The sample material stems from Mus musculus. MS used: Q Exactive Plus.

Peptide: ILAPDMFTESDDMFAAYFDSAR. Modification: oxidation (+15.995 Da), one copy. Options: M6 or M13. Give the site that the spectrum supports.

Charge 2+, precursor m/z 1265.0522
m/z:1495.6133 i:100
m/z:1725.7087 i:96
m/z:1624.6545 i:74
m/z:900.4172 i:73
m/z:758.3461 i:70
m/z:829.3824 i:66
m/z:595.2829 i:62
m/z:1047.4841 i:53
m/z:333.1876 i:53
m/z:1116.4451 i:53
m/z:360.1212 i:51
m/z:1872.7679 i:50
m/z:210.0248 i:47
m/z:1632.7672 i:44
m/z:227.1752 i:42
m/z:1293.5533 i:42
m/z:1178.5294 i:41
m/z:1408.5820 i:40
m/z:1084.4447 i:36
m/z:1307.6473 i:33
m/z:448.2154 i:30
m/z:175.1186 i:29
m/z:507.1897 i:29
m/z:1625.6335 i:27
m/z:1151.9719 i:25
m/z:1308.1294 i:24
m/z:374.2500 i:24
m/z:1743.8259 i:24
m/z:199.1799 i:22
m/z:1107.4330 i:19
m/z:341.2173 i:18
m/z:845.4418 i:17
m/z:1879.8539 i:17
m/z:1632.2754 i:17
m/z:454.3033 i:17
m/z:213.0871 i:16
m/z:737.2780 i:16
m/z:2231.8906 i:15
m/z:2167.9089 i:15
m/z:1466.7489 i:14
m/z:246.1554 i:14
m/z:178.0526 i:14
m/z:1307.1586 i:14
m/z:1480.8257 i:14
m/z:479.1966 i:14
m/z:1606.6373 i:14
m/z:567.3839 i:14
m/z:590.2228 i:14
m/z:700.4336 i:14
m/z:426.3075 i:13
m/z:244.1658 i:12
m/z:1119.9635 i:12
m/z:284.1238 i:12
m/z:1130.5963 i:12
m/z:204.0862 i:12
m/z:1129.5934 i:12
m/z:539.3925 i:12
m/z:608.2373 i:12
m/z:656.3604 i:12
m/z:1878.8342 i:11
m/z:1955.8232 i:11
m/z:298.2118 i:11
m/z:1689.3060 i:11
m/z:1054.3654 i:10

M6 is the modified position, so the peptide reads ILAPDM[Oxidation]FTESDDMFAAYFDSAR. y13 at 1495.6133, y14 at 1624.6545 and y15 at 1725.7087 can be explained by M6 but not by M13.

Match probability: 0.99
Labelled peaks:
1495.6133 y13
1725.7087 y15
1624.6545 y14
900.4172 y8
758.3461 y6
829.3824 y7
595.2829 y5
1047.4841 y9
333.1876 y3
1116.4451 y19^2+
360.1212 internal-PDM[Oxidation]
1872.7679 y16
227.1752 b2
1293.5533 y11
1178.5294 y10
1408.5820 y12
1084.4447 y19-64^2+
448.2154 y4
175.1186 y1
507.1897 internal-PDM[Oxidation]F
1625.6335 y14 M+1
1151.9719 y20^2+
199.1799 a2
1107.4330 y19-18^2+
213.0871 internal-PD
737.2780 internal-PDM[Oxidation]FTE
2231.8906 y19
2167.9089 y19-64
246.1554 y2
1606.6373 y14-18
1119.9635 y20-64^2+
284.1238 internal-APD
608.2373 internal-PDM[Oxidation]FT
1955.8232 y17-64
298.2118 b3